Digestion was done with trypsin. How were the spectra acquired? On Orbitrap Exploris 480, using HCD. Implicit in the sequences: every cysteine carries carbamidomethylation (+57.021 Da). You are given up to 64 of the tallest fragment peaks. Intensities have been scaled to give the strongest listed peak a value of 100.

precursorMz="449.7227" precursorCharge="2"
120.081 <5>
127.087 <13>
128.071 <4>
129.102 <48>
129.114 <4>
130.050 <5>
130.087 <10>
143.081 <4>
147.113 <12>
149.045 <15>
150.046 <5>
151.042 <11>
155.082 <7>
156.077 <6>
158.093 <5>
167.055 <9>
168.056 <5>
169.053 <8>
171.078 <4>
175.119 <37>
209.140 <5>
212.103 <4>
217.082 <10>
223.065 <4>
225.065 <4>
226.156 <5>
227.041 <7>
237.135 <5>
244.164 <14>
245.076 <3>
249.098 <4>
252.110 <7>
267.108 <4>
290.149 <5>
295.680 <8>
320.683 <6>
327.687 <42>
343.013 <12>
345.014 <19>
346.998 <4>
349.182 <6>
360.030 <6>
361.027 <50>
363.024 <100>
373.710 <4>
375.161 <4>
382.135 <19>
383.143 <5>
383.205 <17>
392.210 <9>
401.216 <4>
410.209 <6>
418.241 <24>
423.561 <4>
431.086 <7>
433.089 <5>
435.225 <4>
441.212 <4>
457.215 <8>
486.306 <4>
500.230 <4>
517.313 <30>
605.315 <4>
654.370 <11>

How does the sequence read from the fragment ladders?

The precursor, m/z 449.7227 with charge state 2+, has neutral mass 897.431 Da.

y ladder (C-terminus first), start = water + proton (19.018):
y1 175.119: +156.101 = R
y2 290.149: +115.030 = D
y3 418.241: +128.092 = K
y4 517.313: +99.072 = V
y5 654.370: +137.057 = H
Whole peptide (MH+) minus the last y ion: 244.07 = a gap that fits D + E (order open)

Reading the b ions from the N-terminus, with a proton (1.007) as the start:
b2 245.076: +244.069 = a gap that fits D + E, or M(+15.99) + P (order open)
b3 382.135: +137.059 = H

Reading, N- to C-terminus: {244.069}HVKDR (unresolved stretches are given as masses).

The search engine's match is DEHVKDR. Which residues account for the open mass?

- DE: calculated 244.070, observed 244.069
The whole peptide comes to 897.430 Da, against 897.431 measured.

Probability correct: 99%
Matched peaks:
  129.114 immonium R
  158.093 y1-NH3
  175.119 y1
  217.082 a2
  245.076 b2
  290.149 y2
  327.687 y5^2
  382.135 b3
  383.205 y6-H2O^2
  392.210 y6^2
  401.216 y3-NH3
  418.241 y3
  441.212 parent-NH3^2
  517.313 y4
  654.370 y5